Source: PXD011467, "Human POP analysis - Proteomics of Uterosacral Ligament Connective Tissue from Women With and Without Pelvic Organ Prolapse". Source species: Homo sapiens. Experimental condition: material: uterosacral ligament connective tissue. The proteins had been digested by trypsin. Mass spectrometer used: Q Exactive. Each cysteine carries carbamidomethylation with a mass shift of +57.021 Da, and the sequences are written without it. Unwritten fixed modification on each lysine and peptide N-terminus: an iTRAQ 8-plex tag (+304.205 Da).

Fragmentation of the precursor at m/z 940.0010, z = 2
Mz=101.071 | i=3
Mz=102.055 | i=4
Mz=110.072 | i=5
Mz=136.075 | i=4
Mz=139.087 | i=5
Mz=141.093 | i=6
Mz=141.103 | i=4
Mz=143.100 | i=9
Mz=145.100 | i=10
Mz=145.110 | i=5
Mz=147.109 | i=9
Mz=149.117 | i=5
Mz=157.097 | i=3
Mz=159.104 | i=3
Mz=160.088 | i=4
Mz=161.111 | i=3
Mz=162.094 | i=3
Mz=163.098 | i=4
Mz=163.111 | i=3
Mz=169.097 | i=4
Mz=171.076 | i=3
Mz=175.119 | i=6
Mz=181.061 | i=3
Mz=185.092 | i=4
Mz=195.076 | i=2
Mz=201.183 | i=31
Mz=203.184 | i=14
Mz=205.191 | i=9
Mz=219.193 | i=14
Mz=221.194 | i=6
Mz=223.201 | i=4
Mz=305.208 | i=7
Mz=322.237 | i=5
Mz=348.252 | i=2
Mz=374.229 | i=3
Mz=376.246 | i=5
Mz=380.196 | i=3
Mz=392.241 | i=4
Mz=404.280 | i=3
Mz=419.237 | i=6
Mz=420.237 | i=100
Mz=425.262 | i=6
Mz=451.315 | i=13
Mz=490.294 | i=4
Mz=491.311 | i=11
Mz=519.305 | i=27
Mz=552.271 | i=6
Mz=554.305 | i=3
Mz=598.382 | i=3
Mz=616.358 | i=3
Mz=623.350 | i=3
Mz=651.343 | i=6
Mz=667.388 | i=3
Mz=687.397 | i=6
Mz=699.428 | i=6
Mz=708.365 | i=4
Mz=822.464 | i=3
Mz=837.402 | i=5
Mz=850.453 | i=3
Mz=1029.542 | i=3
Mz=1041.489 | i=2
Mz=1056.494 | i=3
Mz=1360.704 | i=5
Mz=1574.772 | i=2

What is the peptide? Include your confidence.
DVPAYSQDTFK [very strong, 99%]

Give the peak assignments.
y1 (451.315); y2 (598.382); y3 (699.428); y6 (1029.542); y9 (1360.704); b1 (420.237); b2 (519.305); b3 (616.358); b4 (687.397); b5 (850.453); a1 (392.241); a2 (491.311); a5 (822.464); internal PA-CO (141.103); internal PA (169.097); immonium Q (101.071); immonium Y (136.075); whole tag (305.208)

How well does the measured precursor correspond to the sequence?
The computed m/z is 940.0065; the error is therefore -5.9 ppm.

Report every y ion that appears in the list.
y1, y2, y3, y6 and y9.

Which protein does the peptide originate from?
Dolichyl-diphosphooligosaccharide--protein glycosyltransferase subunit 1 (RPN1, P04843), residues 205 to 215.